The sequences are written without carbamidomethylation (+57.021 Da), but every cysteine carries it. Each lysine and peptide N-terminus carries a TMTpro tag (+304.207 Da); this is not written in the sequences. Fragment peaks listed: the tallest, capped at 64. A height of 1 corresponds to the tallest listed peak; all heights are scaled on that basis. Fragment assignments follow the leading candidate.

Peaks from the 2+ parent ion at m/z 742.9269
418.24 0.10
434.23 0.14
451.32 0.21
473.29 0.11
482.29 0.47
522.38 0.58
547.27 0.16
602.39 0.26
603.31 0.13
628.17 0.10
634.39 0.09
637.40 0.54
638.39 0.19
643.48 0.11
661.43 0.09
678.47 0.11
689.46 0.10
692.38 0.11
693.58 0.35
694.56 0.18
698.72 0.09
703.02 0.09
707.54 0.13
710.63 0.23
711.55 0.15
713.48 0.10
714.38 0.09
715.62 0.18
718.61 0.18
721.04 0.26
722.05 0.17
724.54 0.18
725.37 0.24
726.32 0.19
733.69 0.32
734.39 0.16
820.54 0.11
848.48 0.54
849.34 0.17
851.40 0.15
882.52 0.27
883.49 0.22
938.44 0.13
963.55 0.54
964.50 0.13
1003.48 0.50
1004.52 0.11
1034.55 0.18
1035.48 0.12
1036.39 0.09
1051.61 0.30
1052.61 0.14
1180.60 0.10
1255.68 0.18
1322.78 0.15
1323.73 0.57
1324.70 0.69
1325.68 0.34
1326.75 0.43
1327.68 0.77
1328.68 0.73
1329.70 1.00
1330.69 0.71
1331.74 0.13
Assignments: 451.32 y1 +K | 522.38 y2 +A | 637.40 y3 +D | 851.40 y5 +VD | 938.44 y6 +S | 1051.61 y7 +L | 434.23 b1 +E | 547.27 b2 +L | 634.39 b3 +S | 848.48 b5 +VD | 963.55 b6 +D | 1034.55 b7 +A | 733.69 p-H2O^2+ | 638.39 y3 iso1 | 849.34 b5 iso1 | 964.50 b6 iso1 | 1035.48 b7 iso1 | 1052.61 y7 iso1
Assignment: ELSVDDAK (near certain, 99%)
Modified residues: only the fixed ones; Calculated monoisotopic mass: 1483.8379 Da; Bond coverage: 6 of 7; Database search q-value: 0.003; Measured neutral mass: 1483.839 Da

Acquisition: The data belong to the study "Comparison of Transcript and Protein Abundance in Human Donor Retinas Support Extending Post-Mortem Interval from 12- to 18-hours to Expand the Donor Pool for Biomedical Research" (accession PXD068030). Organism: Homo sapiens. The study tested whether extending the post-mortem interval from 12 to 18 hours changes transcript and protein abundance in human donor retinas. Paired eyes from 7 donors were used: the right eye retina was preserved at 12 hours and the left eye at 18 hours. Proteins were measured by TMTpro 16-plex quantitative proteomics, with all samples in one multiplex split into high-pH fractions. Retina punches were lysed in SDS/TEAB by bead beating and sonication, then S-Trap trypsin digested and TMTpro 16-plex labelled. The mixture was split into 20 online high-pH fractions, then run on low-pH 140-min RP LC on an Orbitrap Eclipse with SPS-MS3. Conditions of this sample: material: retina (macular punch inferior to fovea); mixed in multiplex: post-mortem interval 12 h and 18 h, 7 donors; fraction: high pH fraction 21% acetonitrile. Peptides were generated by digestion with trypsin. Setup: Orbitrap Eclipse, CID. MS2 resolution: low (0.5 m/z tolerance).